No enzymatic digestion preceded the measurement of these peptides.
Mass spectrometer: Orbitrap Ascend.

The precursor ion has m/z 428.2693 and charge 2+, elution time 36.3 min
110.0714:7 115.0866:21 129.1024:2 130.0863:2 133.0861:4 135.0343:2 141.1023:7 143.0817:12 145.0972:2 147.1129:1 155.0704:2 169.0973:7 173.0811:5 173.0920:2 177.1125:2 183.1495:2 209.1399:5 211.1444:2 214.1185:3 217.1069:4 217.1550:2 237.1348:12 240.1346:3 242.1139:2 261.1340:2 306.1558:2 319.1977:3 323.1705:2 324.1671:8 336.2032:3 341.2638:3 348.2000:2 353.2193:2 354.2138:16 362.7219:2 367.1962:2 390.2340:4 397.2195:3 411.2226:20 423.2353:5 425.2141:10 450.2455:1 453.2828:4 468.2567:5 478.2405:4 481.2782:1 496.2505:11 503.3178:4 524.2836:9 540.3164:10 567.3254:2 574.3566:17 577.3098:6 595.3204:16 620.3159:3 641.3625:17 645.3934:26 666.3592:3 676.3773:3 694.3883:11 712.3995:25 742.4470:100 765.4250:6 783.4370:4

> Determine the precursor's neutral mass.
854.524 Da, found by subtracting 1.00728 from the m/z and multiplying the difference by 2.

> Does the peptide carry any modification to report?
No, there is none to report.

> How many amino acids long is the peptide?
The peptide is 9 residues long.

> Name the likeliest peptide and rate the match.
IPAAIATAK (0.99)

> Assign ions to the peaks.
mz,ion
147.11,y1
319.20,y3
390.23,y4
503.32,y5
574.36,y6
645.39,y7
742.45,y8
211.14,b2
353.22,b4
129.10,y1-18
130.09,y1-17
362.72,y8-18^2+
183.15,a2
240.13,int. PAA

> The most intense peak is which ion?
Assignment for m/z 742.4470: y8, i.e. the last 8 residues (PAAIATAK), charge 1+.

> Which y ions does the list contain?
y1, y3, y4, y5, y6, y7 and y8.

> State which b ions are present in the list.
b2 and b4.

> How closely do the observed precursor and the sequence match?
The error is +1.7 ppm relative to the theoretical m/z of 428.2686.